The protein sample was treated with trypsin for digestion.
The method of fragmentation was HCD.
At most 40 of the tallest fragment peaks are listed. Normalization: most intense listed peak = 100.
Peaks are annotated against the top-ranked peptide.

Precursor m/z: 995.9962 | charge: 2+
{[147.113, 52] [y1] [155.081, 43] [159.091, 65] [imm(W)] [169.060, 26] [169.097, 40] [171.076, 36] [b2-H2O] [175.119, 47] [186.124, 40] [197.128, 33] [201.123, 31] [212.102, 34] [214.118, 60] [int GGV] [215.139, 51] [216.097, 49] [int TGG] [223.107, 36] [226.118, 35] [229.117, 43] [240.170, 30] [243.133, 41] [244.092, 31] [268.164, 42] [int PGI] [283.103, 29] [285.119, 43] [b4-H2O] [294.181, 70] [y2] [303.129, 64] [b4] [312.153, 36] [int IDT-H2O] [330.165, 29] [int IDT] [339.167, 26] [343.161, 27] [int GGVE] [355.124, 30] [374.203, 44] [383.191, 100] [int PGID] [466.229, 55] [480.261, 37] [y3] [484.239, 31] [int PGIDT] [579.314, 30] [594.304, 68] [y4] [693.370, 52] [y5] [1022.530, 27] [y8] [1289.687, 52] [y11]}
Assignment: STGGVEGNPGIDTIVNWFK
Match confidence: 90%
Other possibilities: none
PTMs: none | Precursor mass error: -0.9 ppm | Intensity explained: 55% | Bonds covered: 8 of 18 | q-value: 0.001 | Measured neutral mass: 1989.978 Da | Cleavage: one end was not made by the enzyme